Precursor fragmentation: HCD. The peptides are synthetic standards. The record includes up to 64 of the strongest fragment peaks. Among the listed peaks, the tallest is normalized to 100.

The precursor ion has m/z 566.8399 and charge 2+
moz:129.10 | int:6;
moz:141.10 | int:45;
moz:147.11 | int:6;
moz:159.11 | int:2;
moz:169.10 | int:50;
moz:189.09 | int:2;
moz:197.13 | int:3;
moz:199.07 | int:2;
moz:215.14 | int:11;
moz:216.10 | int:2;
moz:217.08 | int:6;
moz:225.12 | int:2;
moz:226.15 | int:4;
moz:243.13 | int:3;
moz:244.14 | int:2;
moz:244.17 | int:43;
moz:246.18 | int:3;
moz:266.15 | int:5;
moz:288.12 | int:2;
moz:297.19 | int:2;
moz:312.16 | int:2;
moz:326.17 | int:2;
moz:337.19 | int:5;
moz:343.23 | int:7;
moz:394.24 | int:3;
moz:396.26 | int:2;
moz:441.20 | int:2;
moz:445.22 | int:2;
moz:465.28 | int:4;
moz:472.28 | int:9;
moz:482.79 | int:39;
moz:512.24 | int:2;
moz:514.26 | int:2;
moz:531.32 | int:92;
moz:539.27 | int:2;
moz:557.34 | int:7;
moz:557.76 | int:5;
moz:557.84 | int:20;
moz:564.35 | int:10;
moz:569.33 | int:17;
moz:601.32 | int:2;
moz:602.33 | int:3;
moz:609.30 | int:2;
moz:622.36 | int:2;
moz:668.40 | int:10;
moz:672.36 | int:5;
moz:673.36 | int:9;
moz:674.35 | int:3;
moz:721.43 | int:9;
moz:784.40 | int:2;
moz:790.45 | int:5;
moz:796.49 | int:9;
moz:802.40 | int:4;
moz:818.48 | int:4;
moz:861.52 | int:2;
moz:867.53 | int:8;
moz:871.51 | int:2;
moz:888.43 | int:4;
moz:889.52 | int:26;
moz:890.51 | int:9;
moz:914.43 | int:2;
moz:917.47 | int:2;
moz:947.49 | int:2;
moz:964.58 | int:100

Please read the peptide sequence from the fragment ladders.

The precursor, m/z 566.8399 with charge state 2+, has neutral mass 1131.665 Da.

y ladder, read from the C-terminal end, beginning with water plus a proton (19.018):
y1 147.11: +128.09 = K
y2 244.17: +97.06 = P
y3 343.23: +99.06 = V
y4 472.28: +129.05 = E
y5 569.33: +97.05 = P
y6 668.40: +99.07 = V
y7 796.49: +128.09 = K
y8 867.53: +71.04 = A
y9 964.58: +97.05 = P
The last y ion falls 168.09 short of MH+, which corresponds to a gap (could be A + P, in either order)

b ions in order from the N-terminus, measured from a proton (1.007):
b2 169.10: +168.09 = a gap (could be A + P, in either order)
b3 266.15: +97.05 = P
b4 337.19: +71.04 = A
b5 465.28: +128.09 = K
b6 564.35: +99.07 = V
b8 790.45: +226.10 = a gap (could be E + P, in either order)
From the last b ion up to MH+ less water: 324.21 = unidentified residues

Combined: <168.09>PAKVPEVPK. These steps give only the mass of each gap.

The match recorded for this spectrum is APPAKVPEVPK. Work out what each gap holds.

AP weighs 168.090, for the gap of 168.09.
The peptide's calculated mass is 1131.665 Da.

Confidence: 0.99
Peak labels: 147.11 (y1), 244.17 (y2), 343.23 (y3), 472.28 (y4), 569.33 (y5), 668.40 (y6), 796.49 (y7), 867.53 (y8), 964.58 (y9), 482.79 (y9^2+), 531.32 (y10^2+), 169.10 (b2), 266.15 (b3), 337.19 (b4), 465.28 (b5), 564.35 (b6), 790.45 (b8), 129.10 (y1-H2O), 226.15 (y2-H2O), 871.51 (b9-H2O), 141.10 (a2), 197.13 (int(VP)), 297.19 (int(PAK)), 326.17 (int(VPE)), 394.24 (int(PPAK)), 396.26 (int(PAKV)), 622.36 (int(PAKVPE))